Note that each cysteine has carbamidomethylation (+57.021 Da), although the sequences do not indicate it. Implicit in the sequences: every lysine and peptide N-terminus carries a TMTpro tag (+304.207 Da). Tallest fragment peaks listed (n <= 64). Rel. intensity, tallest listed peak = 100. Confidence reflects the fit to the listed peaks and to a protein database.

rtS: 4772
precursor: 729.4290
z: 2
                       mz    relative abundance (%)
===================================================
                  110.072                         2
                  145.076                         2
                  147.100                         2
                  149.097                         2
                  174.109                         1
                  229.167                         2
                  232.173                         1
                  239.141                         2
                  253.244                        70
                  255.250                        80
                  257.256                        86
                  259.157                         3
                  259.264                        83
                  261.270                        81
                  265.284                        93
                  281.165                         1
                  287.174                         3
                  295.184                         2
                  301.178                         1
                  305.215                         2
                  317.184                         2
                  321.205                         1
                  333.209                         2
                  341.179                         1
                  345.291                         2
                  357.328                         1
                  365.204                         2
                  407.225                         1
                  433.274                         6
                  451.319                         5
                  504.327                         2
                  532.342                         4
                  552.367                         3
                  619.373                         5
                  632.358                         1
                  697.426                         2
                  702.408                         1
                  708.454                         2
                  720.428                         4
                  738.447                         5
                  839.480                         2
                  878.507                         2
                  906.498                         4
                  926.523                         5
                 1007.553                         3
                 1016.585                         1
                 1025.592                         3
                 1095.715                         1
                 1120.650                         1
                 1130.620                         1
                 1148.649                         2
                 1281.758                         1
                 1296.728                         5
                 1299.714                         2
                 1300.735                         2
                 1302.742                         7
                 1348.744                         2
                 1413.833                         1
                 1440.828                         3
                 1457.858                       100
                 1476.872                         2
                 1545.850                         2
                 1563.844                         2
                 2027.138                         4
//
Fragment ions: 451.32 = y1 | 552.37 = y2 | 738.45 = y3 | 926.52 = y5 | 1025.59 = y6 | 433.27 = b1 | 532.34 = b2 | 619.37 = b3 | 720.43 = b4 | 906.50 = b5 | 1007.55 = b6 | 702.41 = b4-H2O | 878.51 = a5 | 1457.86 = p | 305.22 = intact tag
Match: QVSTWTK
Reliability: good, 90%
Runners-up: n/a
Formula: C54[13C]14H110N12[15N]4O18 | Monoisotopic mass: 1456.8535 Da | Error: -6.9 ppm | Matched intensity: 21% | Bonds covered: 6 of 6 | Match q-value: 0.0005 | Protein: Acyl-CoA dehydrogenase family member 11 (Acad11, G3GZH2) | Protein's organism: Cricetulus griseus | Measured neutral mass: 1456.843 Da

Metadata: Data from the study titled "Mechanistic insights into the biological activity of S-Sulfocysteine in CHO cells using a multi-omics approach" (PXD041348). The sample was obtained from Cricetulus griseus. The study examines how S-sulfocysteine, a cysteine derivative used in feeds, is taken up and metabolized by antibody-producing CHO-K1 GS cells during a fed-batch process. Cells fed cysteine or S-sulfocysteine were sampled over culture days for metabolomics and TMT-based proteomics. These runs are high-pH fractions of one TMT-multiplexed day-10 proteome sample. Conditions of this sample: run type: fraction series; strain: CHO-K1 GS; material: cells; extract: tryptic peptides, high pH reversed-phase fraction; fraction: fraction 4. The proteins underwent trypsin digestion. Measured on timsTOF Pro.